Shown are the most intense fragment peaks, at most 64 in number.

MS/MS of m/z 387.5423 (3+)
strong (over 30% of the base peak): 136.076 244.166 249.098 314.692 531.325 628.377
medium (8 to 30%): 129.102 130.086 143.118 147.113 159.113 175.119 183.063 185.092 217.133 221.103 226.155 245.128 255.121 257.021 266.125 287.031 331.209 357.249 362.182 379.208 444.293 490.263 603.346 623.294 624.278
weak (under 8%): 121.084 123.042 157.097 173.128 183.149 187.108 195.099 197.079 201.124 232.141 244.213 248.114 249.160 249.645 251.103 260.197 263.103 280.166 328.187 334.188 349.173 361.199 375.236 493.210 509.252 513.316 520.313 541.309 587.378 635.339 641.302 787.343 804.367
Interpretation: QHLFDYLPK
Assignment confidence: 0.99
Alternative assignments: none close
Mods: none; Formula: C56H81N13O14; Theoretical neutral mass: 1159.6026 Da; Explained intensity: 42%; Bond coverage: 7 of 8
Fragment assignments: 147.113 is y1 | 244.166 is y2 | 357.249 is y3 | 520.313 is y4 | 635.339 is y5 | 266.125 is b2 | 379.208 is b3 | 641.302 is b5 | 804.367 is b6 | 129.102 is y1-H2O | 130.086 is y1-NH3 | 226.155 is y2-H2O | 248.114 is b2-H2O | 249.098 is b2-NH3 | 361.199 is b3-H2O | 362.182 is b3-NH3 | 509.252 is b4-NH3 | 623.294 is b5-H2O | 624.278 is b5-NH3 | 787.343 is b6-NH3 | 136.076 is Imm-Y

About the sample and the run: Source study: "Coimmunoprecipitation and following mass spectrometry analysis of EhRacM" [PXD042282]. Source species: Entamoeba histolytica HM-1:IMSS. Experimental condition: strain: HM-1:IMSS; material: trophozoites; genotype: HA-EhRacM overexpression; treatment: DSP crosslinking; medium: BIS medium; extract: anti-HA co-immunoprecipitation eluate. Digestion of the proteins employed trypsin. Recorded on Orbitrap Fusion Lumos.